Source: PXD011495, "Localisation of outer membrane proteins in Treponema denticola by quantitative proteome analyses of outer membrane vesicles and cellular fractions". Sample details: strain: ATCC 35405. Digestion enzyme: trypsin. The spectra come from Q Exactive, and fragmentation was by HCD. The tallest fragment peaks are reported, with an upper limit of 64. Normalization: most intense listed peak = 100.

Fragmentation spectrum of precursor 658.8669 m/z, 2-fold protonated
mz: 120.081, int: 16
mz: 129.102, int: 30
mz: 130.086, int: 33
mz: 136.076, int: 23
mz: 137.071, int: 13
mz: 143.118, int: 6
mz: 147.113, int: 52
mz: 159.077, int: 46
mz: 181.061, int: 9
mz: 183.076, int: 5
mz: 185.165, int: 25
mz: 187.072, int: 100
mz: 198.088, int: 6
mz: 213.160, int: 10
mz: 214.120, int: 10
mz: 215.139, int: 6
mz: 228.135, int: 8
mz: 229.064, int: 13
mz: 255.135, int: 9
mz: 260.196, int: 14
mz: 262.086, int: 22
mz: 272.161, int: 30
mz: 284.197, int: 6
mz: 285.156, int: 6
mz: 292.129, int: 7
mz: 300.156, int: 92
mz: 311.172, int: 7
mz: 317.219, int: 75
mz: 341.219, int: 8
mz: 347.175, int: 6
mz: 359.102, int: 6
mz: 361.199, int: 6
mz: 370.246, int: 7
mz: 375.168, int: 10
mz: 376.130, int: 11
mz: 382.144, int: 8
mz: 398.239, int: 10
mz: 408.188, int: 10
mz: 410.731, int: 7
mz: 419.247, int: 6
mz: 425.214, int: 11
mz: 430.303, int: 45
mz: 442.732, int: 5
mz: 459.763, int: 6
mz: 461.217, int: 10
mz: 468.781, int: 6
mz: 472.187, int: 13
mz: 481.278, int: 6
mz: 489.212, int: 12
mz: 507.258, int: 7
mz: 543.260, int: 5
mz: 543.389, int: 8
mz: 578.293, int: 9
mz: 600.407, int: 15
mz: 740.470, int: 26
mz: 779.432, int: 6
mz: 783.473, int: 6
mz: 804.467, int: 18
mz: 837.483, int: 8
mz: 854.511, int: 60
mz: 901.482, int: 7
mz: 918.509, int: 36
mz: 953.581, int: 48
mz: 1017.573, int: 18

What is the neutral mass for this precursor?
The expression (m/z − 1.00728) × 2 evaluates to 1315.719 Da.

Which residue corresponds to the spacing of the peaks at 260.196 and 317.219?
Difference 57.023, in line with glycine (G) (residue mass 57.021).

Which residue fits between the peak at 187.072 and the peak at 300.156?
The match is leucine or isoleucine (L/I): gap 113.084, residue mass 113.084.

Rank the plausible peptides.
DAIVNM(+15.99)GGLIGIK
Chance of being right: 99%

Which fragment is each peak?
y(1)-H2O = 129.102, y(1)-NH3 = 130.086, y(1) = 147.113, a(2) = 159.077, internal IV-CO = 185.165, b(2) = 187.072, internal IV = 213.160, internal VN = 214.120, internal GGL = 228.135, y(2) = 260.196, internal NM(+15.99) = 262.086, a(3) = 272.161, internal AIV = 284.197, b(3) = 300.156, y(3) = 317.219, internal GGLI = 341.219, internal M(+15.99)GGL = 375.168, internal NM(+15.99)GG = 376.130, internal AIVN = 398.239, y(4) = 430.303, y(9)++ = 459.763, y(5) = 543.389, y(6) = 600.407, y(8)-CH4SO = 740.470, y(8) = 804.467, y(9)-CH4SO = 854.511, y(9)-NH3 = 901.482, y(9) = 918.509, y(10)-CH4SO = 953.581, y(10) = 1017.573

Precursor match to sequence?
The m/z should be 658.8658 in theory, so the error is +1.7 ppm.

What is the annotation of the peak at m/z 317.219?
m/z 317.219 is y(3): the last 3 residues (GIK), charge 1+.

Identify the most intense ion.
The ion b(2) accounts for m/z 187.072: the first 2 residues (DA), charge 1+.

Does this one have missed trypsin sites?
No missed cleavages.